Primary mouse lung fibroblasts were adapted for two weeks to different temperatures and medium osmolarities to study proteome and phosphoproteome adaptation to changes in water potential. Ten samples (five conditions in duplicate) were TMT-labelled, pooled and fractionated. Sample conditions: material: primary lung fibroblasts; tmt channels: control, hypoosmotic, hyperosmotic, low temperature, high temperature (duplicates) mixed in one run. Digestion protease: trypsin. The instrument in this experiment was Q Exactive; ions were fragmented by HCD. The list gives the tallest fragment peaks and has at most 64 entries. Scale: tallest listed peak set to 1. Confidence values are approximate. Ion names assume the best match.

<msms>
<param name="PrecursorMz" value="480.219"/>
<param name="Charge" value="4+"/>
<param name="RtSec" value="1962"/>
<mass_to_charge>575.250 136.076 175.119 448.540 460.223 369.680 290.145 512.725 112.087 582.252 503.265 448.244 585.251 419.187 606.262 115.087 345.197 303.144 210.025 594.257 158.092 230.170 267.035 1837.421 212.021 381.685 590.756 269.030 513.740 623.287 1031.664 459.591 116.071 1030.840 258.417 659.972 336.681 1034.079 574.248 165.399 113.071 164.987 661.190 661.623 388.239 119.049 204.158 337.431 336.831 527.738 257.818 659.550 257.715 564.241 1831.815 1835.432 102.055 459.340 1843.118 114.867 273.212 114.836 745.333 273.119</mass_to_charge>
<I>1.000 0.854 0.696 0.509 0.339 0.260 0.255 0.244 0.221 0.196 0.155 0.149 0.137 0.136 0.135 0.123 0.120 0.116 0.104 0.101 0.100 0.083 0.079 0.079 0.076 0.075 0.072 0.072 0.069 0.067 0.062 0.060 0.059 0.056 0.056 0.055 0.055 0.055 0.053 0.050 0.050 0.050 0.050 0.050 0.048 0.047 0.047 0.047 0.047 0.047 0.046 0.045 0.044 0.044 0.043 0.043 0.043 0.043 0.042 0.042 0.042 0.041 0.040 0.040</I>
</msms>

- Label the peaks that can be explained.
  175.119 = y1 +R, 290.145 = y2 +D, 419.187 = y3 +E, 582.252 = y4 +Y, 369.680 = y5++ +R, 512.725 = y9++, 448.540 = y11+++ +YR, 345.197 = b1 +[TMT6plex]-D, 460.223 = b2 +D, 575.250 = b3 +D, 590.756 = b9++, 158.092 = y1-NH3, 273.119 = y2-NH3, 564.241 = y4-H2O, 102.055 = imm(E), 112.087 = imm(R-NH3), 136.076 = imm(Y), 230.170 = whole tag

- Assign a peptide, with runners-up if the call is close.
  {"[TMT6plex]-DDDYRGGGDRYEDR": 0.99}

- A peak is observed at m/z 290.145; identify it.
  m/z 290.145, ion y2, the last 2 residues (DR), charge 1+.

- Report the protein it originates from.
  Eukaryotic translation initiation factor 4B (Eif4b, Q8BGD9), residues 288 to 301.

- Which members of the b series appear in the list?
  b1, b2, b3 and b9.